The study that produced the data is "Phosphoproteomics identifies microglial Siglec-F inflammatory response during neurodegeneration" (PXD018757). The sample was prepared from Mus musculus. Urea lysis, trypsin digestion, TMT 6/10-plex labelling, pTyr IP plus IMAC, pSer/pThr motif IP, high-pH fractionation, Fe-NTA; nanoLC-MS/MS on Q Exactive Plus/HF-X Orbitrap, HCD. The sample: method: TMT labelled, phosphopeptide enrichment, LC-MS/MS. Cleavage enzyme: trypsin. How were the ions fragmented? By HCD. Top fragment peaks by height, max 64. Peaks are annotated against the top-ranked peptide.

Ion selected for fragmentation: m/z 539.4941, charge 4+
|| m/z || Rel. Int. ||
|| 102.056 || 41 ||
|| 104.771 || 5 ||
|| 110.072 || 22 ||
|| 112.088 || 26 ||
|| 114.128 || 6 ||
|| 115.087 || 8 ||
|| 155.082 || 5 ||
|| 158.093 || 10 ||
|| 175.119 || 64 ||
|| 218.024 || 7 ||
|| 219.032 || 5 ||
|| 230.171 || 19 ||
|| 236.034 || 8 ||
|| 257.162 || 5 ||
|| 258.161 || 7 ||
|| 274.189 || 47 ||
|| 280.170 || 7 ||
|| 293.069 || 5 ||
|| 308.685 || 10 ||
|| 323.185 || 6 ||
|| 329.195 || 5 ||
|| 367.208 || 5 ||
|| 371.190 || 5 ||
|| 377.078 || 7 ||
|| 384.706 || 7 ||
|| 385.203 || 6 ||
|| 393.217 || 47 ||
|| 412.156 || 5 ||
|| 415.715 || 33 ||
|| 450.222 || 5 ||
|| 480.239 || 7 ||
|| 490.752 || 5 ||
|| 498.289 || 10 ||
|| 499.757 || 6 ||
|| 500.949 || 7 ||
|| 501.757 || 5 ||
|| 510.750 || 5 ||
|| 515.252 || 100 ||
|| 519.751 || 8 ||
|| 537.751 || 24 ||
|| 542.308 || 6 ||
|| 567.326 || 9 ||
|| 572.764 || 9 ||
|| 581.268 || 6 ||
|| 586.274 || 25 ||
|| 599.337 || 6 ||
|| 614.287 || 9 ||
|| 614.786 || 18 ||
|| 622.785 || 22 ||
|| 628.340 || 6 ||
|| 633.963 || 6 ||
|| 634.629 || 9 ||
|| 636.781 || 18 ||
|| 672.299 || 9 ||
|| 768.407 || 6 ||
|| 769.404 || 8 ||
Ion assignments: 175.12 [y1+] | 274.19 [y2+] | 280.17 [y4++] | 393.22 [y6++] | 258.16 [b2++] | 415.72 [b5++] | 480.24 [b6++] | 537.75 [b7++] | 158.09 [y1-NH3+] | 257.16 [y2-NH3+] | 542.31 [y4-NH3+] | 768.41 [y6-NH3+] | 384.71 [y6-NH3++] | 614.29 [y10-H3PO4++] | 498.29 [b2-NH3+] | 636.78 [b9-H3PO4++] | 102.06 [Imm-E] | 112.09 [Imm-R-NH3] | 230.17 [tag ion]
Interpretation: [TMT6plex]-EREADEDS[Phospho]EPEREVR, confident
Elemental formula: C80[13C]4H137N25[15N]O38P | Theoretical neutral mass: 2153.9429 Da | Share of listed intensity explained: 50% | Bond coverage: 8 of 14 | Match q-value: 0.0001 | Species: Mus musculus | Neutral mass: 2153.947 Da | Residues the ladder does not order: E1-R2, E3-D5, S8-E9, P10-E11, R12-E13